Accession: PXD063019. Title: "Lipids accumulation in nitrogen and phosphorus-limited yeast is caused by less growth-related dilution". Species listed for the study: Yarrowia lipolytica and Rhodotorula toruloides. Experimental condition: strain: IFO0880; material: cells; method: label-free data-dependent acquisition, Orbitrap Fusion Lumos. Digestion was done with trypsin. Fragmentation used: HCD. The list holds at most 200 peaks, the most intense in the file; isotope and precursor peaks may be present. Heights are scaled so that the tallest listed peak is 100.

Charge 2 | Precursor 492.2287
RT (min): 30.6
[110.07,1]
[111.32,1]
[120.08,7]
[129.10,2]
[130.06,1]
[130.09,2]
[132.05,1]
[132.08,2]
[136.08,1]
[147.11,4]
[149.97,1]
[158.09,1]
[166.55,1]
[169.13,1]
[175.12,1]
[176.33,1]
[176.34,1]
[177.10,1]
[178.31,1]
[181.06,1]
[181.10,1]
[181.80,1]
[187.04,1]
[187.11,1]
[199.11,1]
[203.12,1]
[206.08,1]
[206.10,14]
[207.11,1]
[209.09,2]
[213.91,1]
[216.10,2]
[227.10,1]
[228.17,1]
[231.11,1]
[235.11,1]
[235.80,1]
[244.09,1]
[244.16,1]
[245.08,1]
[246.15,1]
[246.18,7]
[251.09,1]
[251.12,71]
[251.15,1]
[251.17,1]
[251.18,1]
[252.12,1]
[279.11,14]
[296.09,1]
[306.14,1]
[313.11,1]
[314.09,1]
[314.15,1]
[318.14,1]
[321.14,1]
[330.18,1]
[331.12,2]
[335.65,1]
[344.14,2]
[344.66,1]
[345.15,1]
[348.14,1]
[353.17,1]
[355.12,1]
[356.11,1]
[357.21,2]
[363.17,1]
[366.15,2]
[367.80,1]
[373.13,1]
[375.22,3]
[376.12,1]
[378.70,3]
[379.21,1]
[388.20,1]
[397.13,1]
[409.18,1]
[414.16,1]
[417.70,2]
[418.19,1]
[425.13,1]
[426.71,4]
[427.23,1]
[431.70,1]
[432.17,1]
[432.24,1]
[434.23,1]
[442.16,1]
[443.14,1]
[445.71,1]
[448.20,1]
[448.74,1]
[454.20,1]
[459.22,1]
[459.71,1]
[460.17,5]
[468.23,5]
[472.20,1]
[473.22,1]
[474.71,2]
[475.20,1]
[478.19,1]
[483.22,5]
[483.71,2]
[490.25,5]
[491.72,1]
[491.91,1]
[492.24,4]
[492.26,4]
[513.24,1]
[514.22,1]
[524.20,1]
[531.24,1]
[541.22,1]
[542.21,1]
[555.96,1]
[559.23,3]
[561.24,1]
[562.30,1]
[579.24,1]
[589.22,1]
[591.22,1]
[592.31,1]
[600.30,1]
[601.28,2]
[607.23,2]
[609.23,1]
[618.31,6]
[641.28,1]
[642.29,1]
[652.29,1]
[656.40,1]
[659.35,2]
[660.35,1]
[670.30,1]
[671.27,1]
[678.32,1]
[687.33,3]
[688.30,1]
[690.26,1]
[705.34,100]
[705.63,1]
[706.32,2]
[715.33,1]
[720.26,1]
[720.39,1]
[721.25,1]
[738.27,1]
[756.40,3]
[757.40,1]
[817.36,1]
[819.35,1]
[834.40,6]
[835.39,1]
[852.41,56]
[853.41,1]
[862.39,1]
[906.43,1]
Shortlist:
* MFSQDEVK	99%
Modified residues: none | Molecular formula: C42H66N10O15S | Theoretical neutral mass: 982.4430 Da | Intensity explained: 78% | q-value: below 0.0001
What each peak is:
  120.08 Imm-F
  129.10 y1-H2O
  130.09 y1-NH3
  147.11 y1
  207.11 int(FS-CO)
  216.10 int(SQ)
  228.17 y2-H2O
  235.11 int(FS)
  244.09 int(QD)
  245.08 int(DE)
  246.18 y2
  251.12 a2
  279.11 b2
  313.11 int(SQD-H2O)
  331.12 int(SQD)
  344.14 int(DEV)
  344.66 y6-NH3^2+
  345.15 int(FSQ-H2O)
  348.14 b3-H2O
  353.17 y6^2+
  355.12 int(QDE-H2O)
  357.21 y3-H2O
  363.17 int(FSQ)
  366.15 b3
  373.13 int(QDE)
  375.22 y3
  417.70 y7-H2O^2+
  418.19 y7-NH3^2+
  426.71 y7^2+
  460.17 int(SQDE)
  473.22 y4-NH3
  478.19 int(FSQD)
  483.22 parent-H2O^2+
  483.71 parent-NH3^2+
  490.25 y4
  591.22 b5-H2O
  600.30 y5-H2O
  601.28 y5-NH3
  609.23 b5
  618.31 y5
  687.33 y6-H2O
  705.34 y6
  720.26 b6-H2O
  721.25 b6-NH3
  738.27 b6
  834.40 y7-H2O
  835.39 y7-NH3
  852.41 y7
  853.41 y7 13C